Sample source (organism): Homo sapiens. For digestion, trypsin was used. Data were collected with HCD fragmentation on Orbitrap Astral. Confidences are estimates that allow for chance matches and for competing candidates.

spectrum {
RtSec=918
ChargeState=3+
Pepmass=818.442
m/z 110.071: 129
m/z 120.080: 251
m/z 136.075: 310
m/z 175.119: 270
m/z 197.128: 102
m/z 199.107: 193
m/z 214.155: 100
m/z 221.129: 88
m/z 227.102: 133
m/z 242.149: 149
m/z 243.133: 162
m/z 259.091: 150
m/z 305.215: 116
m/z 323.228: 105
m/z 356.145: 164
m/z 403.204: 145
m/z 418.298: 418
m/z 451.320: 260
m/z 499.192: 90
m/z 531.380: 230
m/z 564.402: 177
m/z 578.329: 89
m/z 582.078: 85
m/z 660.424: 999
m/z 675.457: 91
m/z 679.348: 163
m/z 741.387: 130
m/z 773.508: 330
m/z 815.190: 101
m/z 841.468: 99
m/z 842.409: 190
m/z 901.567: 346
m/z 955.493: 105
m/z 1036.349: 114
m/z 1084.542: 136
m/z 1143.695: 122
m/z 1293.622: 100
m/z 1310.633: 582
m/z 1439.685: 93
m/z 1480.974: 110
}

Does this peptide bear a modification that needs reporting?
Yes. To report: a TMTpro tag on the N-terminus.

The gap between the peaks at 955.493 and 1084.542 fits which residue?
The separation is 129.049, consistent with glutamate (E) at residue mass 129.043.

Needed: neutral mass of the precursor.
(m/z − 1.00728) × 3 = 2452.304 Da.

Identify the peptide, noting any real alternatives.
{"(+304.21)-LLELQLEPEELYQTFQR": 0.99}

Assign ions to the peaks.
y1 = 175.119; y5 = 679.348; y6 = 842.409; y7 = 955.493; y8 = 1084.542; y10 = 1310.633; y11 = 1439.685; b1 = 418.298; b2 = 531.380; b3 = 660.424; b4 = 773.508; b5 = 901.567; b7 = 1143.695; y10-NH3 = 1293.622; EP-CO internal = 199.107; LQ-CO internal = 214.155; EP internal = 227.102; LQ internal = 242.149; LE internal = 243.133; EE internal = 259.091; EPE internal = 356.145; immonium F = 120.080; immonium Y = 136.075; whole tag = 305.215